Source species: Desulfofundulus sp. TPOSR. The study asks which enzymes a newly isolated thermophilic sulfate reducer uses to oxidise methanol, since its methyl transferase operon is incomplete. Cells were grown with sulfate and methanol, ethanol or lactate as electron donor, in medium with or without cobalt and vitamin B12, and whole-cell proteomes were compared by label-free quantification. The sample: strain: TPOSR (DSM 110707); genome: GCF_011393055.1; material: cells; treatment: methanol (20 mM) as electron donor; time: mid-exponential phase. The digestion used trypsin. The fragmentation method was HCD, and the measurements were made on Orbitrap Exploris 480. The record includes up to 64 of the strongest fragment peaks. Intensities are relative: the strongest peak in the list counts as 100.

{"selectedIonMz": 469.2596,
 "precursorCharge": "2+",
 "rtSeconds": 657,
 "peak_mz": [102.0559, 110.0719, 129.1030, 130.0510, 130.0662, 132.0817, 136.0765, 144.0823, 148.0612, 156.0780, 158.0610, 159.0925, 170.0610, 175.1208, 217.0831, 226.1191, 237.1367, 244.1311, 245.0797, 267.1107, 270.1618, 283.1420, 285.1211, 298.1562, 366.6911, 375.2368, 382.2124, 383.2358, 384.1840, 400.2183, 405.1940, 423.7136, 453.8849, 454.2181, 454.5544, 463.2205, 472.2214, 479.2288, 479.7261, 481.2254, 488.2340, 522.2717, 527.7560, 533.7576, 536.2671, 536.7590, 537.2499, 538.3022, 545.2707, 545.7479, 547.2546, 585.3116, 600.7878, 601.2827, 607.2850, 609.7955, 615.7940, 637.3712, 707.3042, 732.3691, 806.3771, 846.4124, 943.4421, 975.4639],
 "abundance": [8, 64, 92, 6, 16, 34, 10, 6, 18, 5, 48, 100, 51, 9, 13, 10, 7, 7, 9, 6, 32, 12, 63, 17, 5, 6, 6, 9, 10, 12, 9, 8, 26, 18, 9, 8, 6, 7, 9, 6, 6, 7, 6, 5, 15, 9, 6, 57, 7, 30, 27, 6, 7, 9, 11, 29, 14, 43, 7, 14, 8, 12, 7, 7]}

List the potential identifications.
1. GDKVYTVR | near certain, 99%

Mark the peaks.
136.0765 -> immonium Y; 175.1208 -> y1; 283.1420 -> b3-H2O; 375.2368 -> y3; 382.2124 -> b4-H2O; 383.2358 -> y6++; 400.2183 -> b4; 538.3022 -> y4; 545.2707 -> b5-H2O; 637.3712 -> y5

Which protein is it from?
Dissimilatory sulfite reductase beta subunit (SAMN02745219_00873, A0A1M6DA33, Desulfofundulus thermosubterraneus), residues 62 to 69.